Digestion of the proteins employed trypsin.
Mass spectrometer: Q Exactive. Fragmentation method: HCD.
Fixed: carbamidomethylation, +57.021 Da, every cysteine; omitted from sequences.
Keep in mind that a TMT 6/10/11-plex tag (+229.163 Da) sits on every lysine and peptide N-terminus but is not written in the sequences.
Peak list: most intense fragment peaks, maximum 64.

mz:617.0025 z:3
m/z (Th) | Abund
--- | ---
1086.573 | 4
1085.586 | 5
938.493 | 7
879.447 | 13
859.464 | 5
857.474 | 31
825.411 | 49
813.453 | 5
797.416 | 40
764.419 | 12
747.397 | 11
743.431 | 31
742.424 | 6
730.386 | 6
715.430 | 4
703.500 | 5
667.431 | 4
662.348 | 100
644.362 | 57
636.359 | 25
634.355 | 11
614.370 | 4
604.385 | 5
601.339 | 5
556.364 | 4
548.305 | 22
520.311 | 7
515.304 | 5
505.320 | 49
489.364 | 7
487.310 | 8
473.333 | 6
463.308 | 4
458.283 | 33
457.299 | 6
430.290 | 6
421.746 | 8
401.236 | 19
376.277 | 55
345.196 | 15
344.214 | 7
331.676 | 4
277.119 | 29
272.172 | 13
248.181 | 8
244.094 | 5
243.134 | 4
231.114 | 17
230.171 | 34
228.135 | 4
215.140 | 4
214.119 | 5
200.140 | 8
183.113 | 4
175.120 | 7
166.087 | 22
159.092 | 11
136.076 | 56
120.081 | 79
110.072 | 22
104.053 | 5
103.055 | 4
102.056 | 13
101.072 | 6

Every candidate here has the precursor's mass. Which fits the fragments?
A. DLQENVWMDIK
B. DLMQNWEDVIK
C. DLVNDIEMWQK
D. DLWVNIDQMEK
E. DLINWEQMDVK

Option D: DLWVNIDQMEK.

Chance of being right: 0.99
Identified fragments: 101.07 = immonium Q; 102.06 = immonium E; 104.05 = immonium M; 159.09 = immonium W; 230.17 = intact tag; 345.20 = b1+; 376.28 = y1+; 430.29 = a2+; 458.28 = b2+; 487.31 = y2-H2O+; 505.32 = y2+; 636.36 = y3+; 644.36 = b3+; 743.43 = b4+; 747.40 = y4-NH3+; 764.42 = y4+; 857.47 = b5+; 879.45 = y5+; 1085.59 = b7+